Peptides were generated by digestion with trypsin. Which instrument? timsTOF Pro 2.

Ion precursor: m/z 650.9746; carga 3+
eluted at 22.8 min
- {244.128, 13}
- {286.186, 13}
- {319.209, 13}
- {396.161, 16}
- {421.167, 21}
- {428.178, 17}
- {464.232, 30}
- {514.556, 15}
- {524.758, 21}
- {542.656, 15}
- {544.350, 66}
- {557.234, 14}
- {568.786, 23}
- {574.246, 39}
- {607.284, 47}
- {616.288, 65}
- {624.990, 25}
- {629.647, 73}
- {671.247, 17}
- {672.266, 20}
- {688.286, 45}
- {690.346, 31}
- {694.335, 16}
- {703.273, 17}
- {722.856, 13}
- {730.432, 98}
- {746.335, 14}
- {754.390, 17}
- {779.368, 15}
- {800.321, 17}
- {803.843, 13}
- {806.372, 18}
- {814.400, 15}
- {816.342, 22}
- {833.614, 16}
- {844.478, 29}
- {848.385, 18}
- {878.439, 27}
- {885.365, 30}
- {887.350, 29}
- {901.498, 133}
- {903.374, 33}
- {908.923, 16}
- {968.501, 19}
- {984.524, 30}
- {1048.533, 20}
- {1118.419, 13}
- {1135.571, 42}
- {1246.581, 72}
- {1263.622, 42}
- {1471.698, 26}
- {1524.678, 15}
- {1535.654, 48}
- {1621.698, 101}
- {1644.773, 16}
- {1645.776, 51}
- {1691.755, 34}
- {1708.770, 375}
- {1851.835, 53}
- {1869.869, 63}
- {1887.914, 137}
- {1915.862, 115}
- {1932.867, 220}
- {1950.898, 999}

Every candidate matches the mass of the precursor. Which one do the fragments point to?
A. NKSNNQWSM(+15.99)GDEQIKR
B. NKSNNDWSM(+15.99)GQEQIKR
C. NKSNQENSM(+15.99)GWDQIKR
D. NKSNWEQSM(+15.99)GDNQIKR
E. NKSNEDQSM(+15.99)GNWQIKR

E, NKSNEDQSM(+15.99)GNWQIKR.

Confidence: firm
Peak identities:
y4 544.350
y5 730.432
y6 844.478
y7 901.498
y8 1048.533
y9 1135.571
y10 1263.622
y14 1708.770
b6 688.286
b7 816.342
b8 903.374
y2-NH3 286.186
y10-NH3 1246.581
y14-CH4SO 1644.773
y14-NH3 1691.755
b8-H2O 885.365
precursor 1950.898